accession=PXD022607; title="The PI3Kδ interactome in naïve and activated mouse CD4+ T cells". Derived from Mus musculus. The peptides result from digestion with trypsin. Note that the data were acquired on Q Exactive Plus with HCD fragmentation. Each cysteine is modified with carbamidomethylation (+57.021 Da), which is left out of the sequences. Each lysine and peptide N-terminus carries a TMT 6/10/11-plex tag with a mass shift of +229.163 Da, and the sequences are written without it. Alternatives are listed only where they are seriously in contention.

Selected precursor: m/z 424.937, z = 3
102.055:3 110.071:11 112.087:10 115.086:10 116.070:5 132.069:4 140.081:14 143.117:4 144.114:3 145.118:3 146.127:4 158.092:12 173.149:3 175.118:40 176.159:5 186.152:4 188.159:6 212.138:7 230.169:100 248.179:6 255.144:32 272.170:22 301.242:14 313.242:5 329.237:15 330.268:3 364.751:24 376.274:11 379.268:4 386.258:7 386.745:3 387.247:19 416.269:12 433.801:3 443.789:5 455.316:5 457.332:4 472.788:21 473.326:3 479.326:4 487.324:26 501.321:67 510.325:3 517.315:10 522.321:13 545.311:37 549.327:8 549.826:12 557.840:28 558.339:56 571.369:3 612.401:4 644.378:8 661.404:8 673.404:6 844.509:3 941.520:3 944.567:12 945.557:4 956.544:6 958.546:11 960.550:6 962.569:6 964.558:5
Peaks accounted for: {"imm E": 102.055, "imm R-17": 112.087, "y1-17": 158.092, "y1": 175.118, "whole tag": 230.169, "y2-17": 255.144, "y2": 272.170, "a1": 301.242, "b1": 329.237, "y4^2": 364.751, "b2": 416.269, "int(KP)": 455.316, "int(VK)": 457.332, "y6^2": 472.788, "b5^2": 501.321, "a3": 517.315, "b3": 545.311, "y3-17": 612.401, "b4": 644.378, "int(SEVK)": 673.404, "y6": 944.567}
Call: VSEVKPR - 0.99
Modified residues: only the fixed ones
Molecular formula: C51[13C]8H103N13[15N]2O15
Bonds covered: 6 of 6
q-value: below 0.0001
Protein: DNA replication licensing factor MCM7 (Mcm7, Q61881)
Residues whose order the peaks leave open: none